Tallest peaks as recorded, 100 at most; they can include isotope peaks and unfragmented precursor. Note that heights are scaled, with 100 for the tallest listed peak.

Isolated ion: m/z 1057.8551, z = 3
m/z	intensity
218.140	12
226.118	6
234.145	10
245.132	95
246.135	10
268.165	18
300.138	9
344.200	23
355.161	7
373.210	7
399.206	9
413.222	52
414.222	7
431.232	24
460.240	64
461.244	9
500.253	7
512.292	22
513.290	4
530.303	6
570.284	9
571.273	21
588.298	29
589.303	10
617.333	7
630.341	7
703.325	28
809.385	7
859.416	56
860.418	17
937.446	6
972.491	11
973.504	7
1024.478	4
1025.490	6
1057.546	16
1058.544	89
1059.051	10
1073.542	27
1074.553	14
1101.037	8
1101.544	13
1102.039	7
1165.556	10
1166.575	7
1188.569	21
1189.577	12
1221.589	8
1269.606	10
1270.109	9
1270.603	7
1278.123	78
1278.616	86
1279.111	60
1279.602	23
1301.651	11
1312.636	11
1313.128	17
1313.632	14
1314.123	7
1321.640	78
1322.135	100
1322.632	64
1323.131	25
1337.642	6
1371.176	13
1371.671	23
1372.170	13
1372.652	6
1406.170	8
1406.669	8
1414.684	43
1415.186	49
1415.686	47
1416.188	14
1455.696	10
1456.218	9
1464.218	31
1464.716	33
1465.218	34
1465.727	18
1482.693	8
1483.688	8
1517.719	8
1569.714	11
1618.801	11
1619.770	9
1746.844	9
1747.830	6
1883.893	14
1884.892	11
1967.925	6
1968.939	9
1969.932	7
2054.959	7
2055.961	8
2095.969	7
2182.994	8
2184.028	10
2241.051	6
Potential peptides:
  MIVSVSPQEGFLHQTSELDTLGVDQPESK | 99%
Explained intensity: 83%
Backbone bonds with an ion: 20 of 28
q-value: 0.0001
Measured neutral mass: 3170.543 Da
Residues whose order the peaks leave open: M1-I2, P7-Q8, G10-L12, S16-E17, G22-V23, P26-E27, S28-K29
Fragment ions: [(1322.135, "y24²⁺ 13C"), (245.132, "b2"), (1278.616, "y23²⁺ 13C"), (1321.640, "y24²⁺"), (1278.123, "y23²⁺"), (1322.632, "y24²⁺ 13C2"), (460.240, "y4"), (1279.111, "y23²⁺ 13C2"), (859.416, "y8"), (413.222, "b4-H2O"), (1415.186, "y26²⁺ 13C"), (1415.686, "y26²⁺ 13C2"), (1414.684, "y26²⁺"), (1465.218, "y27²⁺ 13C2"), (1464.716, "y27²⁺ 13C"), (1464.218, "y27²⁺"), (588.298, "y5"), (703.325, "y6"), (1073.542, "y10"), (1323.131, "y24²⁺ 13C3"), (431.232, "b4"), (1279.602, "y23²⁺ 13C3"), (344.200, "b3"), (1371.671, "y25²⁺ 13C"), (512.292, "b5-H2O"), (1188.569, "y11"), (571.273, "y5-NH3"), (1465.727, "y27²⁺ 13C3"), (860.418, "y8 13C"), (1313.128, "y24-H2O²⁺ 13C"), (1883.893, "y17"), (1416.188, "y26²⁺ 13C3"), (1313.632, "y24-H2O²⁺ 13C2"), (1074.553, "y10 13C"), (1372.170, "y25²⁺ 13C2"), (1101.544, "y20²⁺ 13C"), (1371.176, "y25²⁺"), (1189.577, "y11 13C"), (1618.801, "y15"), (1312.636, "y24-H2O²⁺"), (1884.892, "y17 13C"), (972.491, "y9"), (1301.651, "y12"), (1455.696, "y27-NH3²⁺"), (246.135, "b2 13C"), (589.303, "y5 13C"), (1165.556, "y21²⁺"), (1269.606, "y23-NH3²⁺"), (234.145, "y2"), (2184.028, "y20-NH3"), (570.284, "y5-H2O"), (1746.844, "y16"), (1270.109, "y23-NH3²⁺ 13C"), (461.244, "y4 13C"), (1517.719, "y14"), (1406.170, "y26-NH3²⁺"), (2182.994, "b20-NH3"), (1101.037, "y20²⁺"), (1406.669, "y26-NH3²⁺ 13C"), (617.333, "b6"), (355.161, "int(PQE)"), (1314.123, "y24-H2O²⁺ 13C3"), (1102.039, "y20²⁺ 13C2"), (373.210, "int(VSVS)"), (414.222, "b4-H2O 13C"), (1270.603, "y23-NH3²⁺ 13C2"), (226.118, "int(PQ)"), (530.303, "b5"), (513.290, "b5-H2O 13C")]

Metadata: Taxonomy: Methylocystis hydrogenophila. Sample conditions: strain: SC2; material: cells. Digestion protease: trypsin. The instrument in this experiment was Q Exactive.